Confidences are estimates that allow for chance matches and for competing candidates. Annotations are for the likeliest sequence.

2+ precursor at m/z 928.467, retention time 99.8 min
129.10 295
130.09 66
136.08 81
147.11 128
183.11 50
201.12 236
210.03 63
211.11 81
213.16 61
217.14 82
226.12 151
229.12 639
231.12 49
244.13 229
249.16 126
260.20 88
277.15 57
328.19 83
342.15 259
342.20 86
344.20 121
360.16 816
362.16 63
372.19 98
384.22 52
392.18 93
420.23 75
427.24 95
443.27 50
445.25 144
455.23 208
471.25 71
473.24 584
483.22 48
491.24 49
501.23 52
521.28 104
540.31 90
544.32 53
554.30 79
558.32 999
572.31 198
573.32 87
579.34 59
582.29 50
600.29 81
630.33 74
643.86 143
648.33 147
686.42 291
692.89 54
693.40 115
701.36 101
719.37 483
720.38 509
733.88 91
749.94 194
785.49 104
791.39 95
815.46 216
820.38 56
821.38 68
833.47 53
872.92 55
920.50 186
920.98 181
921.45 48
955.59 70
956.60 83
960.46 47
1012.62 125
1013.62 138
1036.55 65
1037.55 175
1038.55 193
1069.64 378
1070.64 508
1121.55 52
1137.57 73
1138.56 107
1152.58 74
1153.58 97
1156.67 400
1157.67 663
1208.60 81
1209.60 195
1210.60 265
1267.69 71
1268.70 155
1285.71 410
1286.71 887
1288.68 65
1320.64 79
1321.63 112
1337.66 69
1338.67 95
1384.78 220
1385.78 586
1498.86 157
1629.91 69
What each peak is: y1-H2O+ at 129.10, y1-NH3+ at 130.09, immonium Y at 136.08, y1+ at 147.11, a2+ at 249.16, y2+ at 260.20, b2+ at 277.15, b3+ at 392.18, y3+ at 420.23, y4+ at 521.28, b5-H2O+ at 630.33, b5+ at 648.33, y6-H2O+ at 701.36, y6+ at 719.37, b7+ at 820.38, y9+ at 1036.55, b10+ at 1137.57, y11+ at 1208.60
Proposed peptide: LYDKQGN[+0.9840]GFIPTTC[+57.0215]LK, 0.85
Modifications: deamidation on N7 and carbamidomethylation on C14
Chemical formula: C83H130N20O26S
Theoretical neutral mass: 1854.9186 Da
Explained intensity: 13%
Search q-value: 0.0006
Protein: Troponin C, isoform 3 (TpnC73F, P47949)
Location: 98-113
Species: Drosophila melanogaster
Residues the ladder does not order: L1-Y2, K4-Q5, G6-N7, G8-I10, P11-T12

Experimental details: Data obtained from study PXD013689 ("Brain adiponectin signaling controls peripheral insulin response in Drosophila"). Source species: Drosophila melanogaster. The sample: material: whole larvae lysate; extract: anti-Myc immunoprecipitation. Digestion of the proteins employed trypsin. These spectra were measured on Q Exactive.